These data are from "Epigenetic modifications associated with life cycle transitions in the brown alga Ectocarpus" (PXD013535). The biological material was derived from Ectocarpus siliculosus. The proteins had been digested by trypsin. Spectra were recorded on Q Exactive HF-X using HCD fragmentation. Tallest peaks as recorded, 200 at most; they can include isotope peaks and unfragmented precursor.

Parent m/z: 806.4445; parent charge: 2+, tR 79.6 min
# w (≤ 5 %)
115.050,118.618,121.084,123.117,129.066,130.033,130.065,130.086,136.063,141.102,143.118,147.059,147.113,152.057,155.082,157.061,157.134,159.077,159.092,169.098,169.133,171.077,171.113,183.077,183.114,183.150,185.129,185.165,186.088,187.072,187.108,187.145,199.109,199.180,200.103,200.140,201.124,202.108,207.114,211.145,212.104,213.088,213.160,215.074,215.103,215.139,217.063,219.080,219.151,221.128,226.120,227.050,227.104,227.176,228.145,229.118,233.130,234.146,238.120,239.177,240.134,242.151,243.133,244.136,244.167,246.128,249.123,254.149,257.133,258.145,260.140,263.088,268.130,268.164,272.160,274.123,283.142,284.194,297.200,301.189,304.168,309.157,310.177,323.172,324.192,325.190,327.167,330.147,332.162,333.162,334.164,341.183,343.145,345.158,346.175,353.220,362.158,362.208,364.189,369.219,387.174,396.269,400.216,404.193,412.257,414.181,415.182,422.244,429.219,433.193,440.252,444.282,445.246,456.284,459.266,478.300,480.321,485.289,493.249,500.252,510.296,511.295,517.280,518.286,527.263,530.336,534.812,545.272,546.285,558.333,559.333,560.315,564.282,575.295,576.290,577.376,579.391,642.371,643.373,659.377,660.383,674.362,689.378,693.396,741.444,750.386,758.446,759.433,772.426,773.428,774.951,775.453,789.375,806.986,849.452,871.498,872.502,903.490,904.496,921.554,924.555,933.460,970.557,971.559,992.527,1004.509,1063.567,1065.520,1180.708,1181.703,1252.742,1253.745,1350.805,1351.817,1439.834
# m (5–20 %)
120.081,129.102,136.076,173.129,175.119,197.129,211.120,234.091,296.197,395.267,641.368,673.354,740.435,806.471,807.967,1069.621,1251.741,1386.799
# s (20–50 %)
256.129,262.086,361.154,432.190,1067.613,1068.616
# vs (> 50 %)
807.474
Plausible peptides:
- SC(pam)VALPVVVYTVYK - 75%
Annotated peaks: 129.10 = y1-H2O | 130.09 = y1-NH3 | 136.08 = immonium Y | 147.11 = y1 | 234.09 = a2 | 262.09 = b2 | 263.09 = b2 M+1 | 296.20 = int PVV | 297.20 = int PVV M+1 | 310.18 = y2 | 333.16 = a3 | 343.15 = b3-H2O | 345.16 = int C(pam)VA | 346.18 = int VYT-H2O | 361.15 = b3 | 362.16 = b3 M+1 | 362.21 = int VVY | 364.19 = int VYT | 395.27 = int PVVV | 396.27 = int PVVV M+1 | 404.19 = a4 | 414.18 = b4-H2O | 415.18 = b4-H2O M+1 | 432.19 = b4 | 433.19 = b4 M+1 | 510.30 = y4 | 511.30 = y4 M+1 | 517.28 = a5 | 518.29 = a5 M+1 | 527.26 = b5-H2O | 545.27 = b5 | 558.33 = int PVVVY | 559.33 = int PVVVY M+1 | 659.38 = int PVVVYT | 660.38 = int PVVVYT M+1 | 673.35 = y5 | 674.36 = y5 M+1 | 772.43 = y6 | 773.43 = y6 M+1 | 871.50 = y7 | 872.50 = y7 M+1 | 970.56 = y8 | 971.56 = y8 M+1 | 1067.61 = y9 | 1068.62 = y9 M+1 | 1069.62 = y9 M+2 | 1180.71 = y10 | 1181.70 = y10 M+1 | 1251.74 = y11 | 1252.74 = y11 M+1 | 1253.75 = y11 M+2 | 1350.81 = y12 | 1351.82 = y12 M+1